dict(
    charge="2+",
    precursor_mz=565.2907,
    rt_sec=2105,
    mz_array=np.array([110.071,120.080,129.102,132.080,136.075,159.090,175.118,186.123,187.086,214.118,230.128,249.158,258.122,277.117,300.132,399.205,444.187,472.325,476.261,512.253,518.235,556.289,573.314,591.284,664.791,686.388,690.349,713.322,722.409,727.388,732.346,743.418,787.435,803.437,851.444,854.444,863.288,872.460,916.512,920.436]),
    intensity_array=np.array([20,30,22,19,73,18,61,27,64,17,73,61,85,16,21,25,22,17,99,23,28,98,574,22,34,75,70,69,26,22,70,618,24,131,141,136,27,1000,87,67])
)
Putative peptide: AWEGLPMAVR
How sure: confident
Not ruled out: none in contention
Formula: C51H80N14O13S
Monoisotopic mass: 1128.5750 Da
Mass error: -7.2 ppm
Cleavages seen: 6 of 9
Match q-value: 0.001
Protein match: Alpha-glucan water dikinase phosphohistidine-like domain-containing protein (PPAR00522_LOCUS11336, A0A7S0UXT4)
Neutral mass: 1128.567 Da
Fragment ions:
y8 872.46
y7 743.42
y5 573.31
y8-H2O 854.44
y4 476.26
prec-H2O++ 556.29
b2 258.12
a2 230.13
y1 175.12
internal-GLPM 399.21
b4 444.19
immonium W 159.09

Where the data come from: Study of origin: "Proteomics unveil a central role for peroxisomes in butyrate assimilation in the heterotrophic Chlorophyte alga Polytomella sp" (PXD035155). Source organism: Polytomella sp. SAG 198.80. Proteins were digested with trypsin. Which instrument? Q Exactive HF.